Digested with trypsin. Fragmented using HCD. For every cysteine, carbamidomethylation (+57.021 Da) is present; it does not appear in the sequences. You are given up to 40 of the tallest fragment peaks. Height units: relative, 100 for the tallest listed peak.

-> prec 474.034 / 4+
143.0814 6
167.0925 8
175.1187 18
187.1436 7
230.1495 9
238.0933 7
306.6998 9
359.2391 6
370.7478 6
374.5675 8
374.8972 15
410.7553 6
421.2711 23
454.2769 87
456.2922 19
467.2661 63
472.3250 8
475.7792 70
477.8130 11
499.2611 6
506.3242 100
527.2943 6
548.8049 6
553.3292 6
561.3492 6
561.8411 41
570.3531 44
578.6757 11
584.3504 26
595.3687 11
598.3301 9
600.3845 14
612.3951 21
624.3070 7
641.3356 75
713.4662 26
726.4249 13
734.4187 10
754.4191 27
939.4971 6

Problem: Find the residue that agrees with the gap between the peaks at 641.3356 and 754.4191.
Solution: Difference 113.0835, in line with leucine or isoleucine (L/I) (residue mass 113.0841).

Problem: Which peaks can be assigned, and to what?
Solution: b1 at 143.08 | y1 at 175.12 | int TK at 230.15 | y5(2+) at 306.70 | y6(2+) at 370.75 | y7(2+) at 421.27 | y8(2+) at 477.81 | int LRDN at 499.26 | y9(2+) at 506.32 | b4 at 527.29 | y10-18(2+) at 561.35 | y10-17(2+) at 561.84 | y10(2+) at 570.35 | y15(3+) at 584.35 | y5-17 at 595.37 | y5 at 612.40 | b5-17 at 624.31 | b5 at 641.34 | a6 at 726.42 | b6 at 754.42 | b8 at 939.50

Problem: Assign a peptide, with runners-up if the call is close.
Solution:
  [+43.0058]-VLRDNIQGITKPAIRR, 99%